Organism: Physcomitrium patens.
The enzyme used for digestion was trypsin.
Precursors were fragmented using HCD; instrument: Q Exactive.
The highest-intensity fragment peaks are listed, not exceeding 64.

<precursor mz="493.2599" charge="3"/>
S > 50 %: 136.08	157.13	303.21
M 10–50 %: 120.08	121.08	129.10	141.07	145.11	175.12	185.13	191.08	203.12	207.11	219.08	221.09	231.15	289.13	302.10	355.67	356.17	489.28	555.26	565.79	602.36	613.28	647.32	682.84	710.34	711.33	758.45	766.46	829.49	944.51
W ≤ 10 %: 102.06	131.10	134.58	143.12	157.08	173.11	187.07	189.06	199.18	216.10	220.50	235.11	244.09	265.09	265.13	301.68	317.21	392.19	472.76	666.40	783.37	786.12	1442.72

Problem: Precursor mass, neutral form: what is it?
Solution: 1476.758 Da, where the mass equals 3 times (m/z − 1.00728).

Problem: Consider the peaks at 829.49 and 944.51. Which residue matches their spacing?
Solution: A gap of 115.02 fits aspartate (D), residue mass 115.03.

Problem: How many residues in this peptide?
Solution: A total of 14 residues.

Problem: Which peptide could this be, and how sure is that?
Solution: LAYGEDAGVLADKR
Assignment confidence: almost certain, 99%

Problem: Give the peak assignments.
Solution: Imm-E at 102.06, Imm-Y at 136.08, a2 at 157.13, y1 at 175.12, b2 at 185.13, internal GE at 187.07, internal AY-CO at 207.11, internal YG at 221.09, internal AY at 235.11, internal DAG at 244.09, y5(2+) at 301.68, internal GED at 302.10, y2 at 303.21, y9(2+) at 472.76, y4 at 489.28, y11(2+) at 565.79, y5 at 602.36, y12(2+) at 647.32, y13(2+) at 682.84, y7 at 758.45, y8 at 829.49, y9 at 944.51

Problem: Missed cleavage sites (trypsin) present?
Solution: 1 skipped, after K13.